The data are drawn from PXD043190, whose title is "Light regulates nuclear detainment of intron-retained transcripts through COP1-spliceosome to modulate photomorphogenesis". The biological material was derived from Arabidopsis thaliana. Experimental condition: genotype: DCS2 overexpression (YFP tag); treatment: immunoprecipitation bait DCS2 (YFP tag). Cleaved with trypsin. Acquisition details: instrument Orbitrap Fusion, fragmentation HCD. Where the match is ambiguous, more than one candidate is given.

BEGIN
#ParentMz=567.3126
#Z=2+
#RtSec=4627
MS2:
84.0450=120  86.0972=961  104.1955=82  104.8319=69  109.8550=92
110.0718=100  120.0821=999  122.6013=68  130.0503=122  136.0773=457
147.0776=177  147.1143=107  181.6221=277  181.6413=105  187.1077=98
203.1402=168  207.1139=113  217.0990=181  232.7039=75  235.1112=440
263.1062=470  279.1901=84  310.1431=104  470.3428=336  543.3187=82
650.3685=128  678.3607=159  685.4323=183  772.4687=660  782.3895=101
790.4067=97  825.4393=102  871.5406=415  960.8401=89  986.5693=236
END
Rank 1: FDVSTNPLLK
Probability correct: 99%
Elemental formula: C52H84N12O16
Mass error: -1.9 ppm
Matched intensity: 60%
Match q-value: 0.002
Order not shown by the fragments: T5-N6, P7-L9
Ion assignments: 86.10 [Imm-L/I], 120.08 [Imm-F], 147.11 [y1], 235.11 [a2], 263.11 [b2], 470.34 [y4], 685.43 [y6], 772.47 [y7], 871.54 [y8], 986.57 [y9]